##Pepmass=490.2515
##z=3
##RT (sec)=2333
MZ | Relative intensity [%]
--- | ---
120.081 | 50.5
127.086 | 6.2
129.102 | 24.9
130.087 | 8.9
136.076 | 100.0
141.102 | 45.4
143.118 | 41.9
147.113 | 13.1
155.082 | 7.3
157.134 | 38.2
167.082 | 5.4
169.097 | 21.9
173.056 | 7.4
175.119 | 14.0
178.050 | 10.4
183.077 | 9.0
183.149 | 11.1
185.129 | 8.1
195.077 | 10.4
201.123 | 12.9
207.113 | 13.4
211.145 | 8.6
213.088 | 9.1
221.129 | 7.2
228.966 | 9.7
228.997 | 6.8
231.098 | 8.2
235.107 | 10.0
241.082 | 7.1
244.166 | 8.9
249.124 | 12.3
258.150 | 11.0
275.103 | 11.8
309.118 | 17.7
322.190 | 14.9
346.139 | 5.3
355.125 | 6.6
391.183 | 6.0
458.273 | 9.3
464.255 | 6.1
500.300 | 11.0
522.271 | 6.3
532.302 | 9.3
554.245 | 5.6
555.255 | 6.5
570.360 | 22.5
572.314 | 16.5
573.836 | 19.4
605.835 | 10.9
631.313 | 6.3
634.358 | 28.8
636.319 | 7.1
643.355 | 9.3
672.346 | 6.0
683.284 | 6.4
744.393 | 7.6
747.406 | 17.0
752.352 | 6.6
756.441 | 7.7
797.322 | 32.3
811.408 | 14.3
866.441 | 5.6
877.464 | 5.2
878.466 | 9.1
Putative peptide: EEFTK[Methyl]IANSLM[Oxidation]R
P(correct): 0.40
Close rivals: none
Observed mass: 1467.733 Da
Explained peaks: 120.081 F immonium | 175.119 y1 | 231.098 a2 | 241.082 b2-H2O | 458.273 y4-CH4SO | 500.300 y9-CH4SO++ | 522.271 y4 | 532.302 y9++ | 572.314 y5-CH4SO | 573.836 y10-CH4SO++ | 605.835 y10++ | 631.313 b5-H2O | 636.319 y5 | 643.355 y6-CH4SO | 744.393 b6-H2O | 756.441 y7-CH4SO

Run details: The sample: organism: Metallosphaera javensis; material: whole cells; treatment: none (host monoculture). Proteolytic enzyme: trypsin. The fragmentation method was HCD, and the measurements were made on Orbitrap Exploris 480.